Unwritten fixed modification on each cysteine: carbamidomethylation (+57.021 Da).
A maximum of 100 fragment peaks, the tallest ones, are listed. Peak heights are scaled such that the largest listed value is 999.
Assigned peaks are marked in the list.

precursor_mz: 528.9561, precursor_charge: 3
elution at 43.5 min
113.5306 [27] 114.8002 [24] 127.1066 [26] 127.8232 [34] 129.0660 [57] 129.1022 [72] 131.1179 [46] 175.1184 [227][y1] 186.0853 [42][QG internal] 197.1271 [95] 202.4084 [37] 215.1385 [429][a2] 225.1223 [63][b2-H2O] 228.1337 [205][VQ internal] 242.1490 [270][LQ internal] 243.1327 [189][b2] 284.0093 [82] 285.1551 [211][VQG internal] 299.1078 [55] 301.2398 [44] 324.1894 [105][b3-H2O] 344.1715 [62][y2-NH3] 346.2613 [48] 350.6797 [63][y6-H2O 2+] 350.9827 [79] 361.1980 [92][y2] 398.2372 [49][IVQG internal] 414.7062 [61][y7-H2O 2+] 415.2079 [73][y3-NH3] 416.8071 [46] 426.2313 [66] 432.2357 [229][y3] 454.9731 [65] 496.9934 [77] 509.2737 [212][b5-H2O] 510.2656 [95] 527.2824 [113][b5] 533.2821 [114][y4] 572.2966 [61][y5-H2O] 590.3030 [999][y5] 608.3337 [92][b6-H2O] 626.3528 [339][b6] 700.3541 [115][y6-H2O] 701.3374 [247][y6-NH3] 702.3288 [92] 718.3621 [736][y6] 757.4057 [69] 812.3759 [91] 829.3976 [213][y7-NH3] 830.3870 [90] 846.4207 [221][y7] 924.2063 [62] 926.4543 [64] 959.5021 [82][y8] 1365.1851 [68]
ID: EIVQGVLQQGTAWR, 0.99
Modified residues: none
Formula: C70H113N21O21
Mass error: +2.8 ppm
Matched intensity: 79%
Species: Homo sapiens
Precursor neutral mass: 1583.846 Da
Order not shown by the fragments: E1-I2, V3-G5

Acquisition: Organism: Homo sapiens. The digest was prepared with trypsin. Fragmentation was carried out by HCD.